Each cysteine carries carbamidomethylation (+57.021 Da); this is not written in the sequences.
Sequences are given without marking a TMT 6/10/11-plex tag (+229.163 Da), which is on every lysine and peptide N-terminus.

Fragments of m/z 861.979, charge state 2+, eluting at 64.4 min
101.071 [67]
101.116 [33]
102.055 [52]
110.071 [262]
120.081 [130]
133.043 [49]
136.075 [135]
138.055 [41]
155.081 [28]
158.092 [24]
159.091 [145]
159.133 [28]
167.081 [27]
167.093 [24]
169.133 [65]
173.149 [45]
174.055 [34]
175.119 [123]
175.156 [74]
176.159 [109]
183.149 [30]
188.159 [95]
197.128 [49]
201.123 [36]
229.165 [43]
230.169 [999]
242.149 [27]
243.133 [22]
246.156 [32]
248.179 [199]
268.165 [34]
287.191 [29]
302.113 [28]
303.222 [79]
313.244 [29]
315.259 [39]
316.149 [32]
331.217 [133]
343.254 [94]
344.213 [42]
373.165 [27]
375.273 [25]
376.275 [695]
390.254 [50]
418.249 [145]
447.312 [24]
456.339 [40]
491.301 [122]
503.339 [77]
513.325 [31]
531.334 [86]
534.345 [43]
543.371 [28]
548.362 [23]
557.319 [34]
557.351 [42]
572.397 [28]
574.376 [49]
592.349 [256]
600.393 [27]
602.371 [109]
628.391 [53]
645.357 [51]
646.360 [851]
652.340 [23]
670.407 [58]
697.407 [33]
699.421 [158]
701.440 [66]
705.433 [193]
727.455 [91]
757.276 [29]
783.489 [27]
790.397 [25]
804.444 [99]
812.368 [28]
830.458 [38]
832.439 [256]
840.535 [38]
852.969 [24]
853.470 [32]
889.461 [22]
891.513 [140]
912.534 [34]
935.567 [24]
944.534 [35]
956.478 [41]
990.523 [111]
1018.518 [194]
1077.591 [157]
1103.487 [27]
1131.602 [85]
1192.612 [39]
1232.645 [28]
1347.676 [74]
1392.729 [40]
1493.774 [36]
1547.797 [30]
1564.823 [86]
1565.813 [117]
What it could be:
  TSLDWWITDK	99%
Elemental formula: C75[13C]8H125N15[15N]2O22
Bonds covered: 9 of 9
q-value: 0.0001
Protein: Lysosome membrane protein 2 (SCARB2, Q14108)
Protein positions: 235-244
Protein's organism: Homo sapiens
Observed mass: 1721.943 Da
Residues whose order the peaks leave open: none
What each peak is: 159.09 immonium W | 201.12 internal-SL | 230.17 whole tag | 302.11 internal-DW | 303.22 a_1 | 316.15 internal-SLD | 331.22 b_1 | 373.17 internal-WW | 376.28 y_1 | 390.25 a_2 | 418.25 b_2 | 491.30 y_2 | 503.34 a_3 | 513.33 b_3-H2O | 531.33 b_3 | 592.35 y_3 | 646.36 b_4 | 705.43 y_4 | 804.44 a_5 | 832.44 b_5 | 852.97 prec-H2O++ | 853.47 prec-NH3++ | 891.51 y_5 | 990.52 a_6 | 1018.52 b_6 | 1077.59 y_6 | 1131.60 b_7 | 1192.61 y_7 | 1232.65 b_8 | 1347.68 b_9 | 1392.73 y_9

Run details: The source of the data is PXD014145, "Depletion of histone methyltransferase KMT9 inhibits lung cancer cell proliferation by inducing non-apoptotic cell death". This sample is of Homo sapiens origin. Recorded for this sample: strain: A549; material: cells; time: 3 days after transfection; medium: DMEM with 10% fetal calf serum; mixed conditions: siControl and siKMT9alpha knock-down, 4 replicates each. Proteins were subjected to digestion with trypsin. Fragmentation: HCD; instrument: Q Exactive.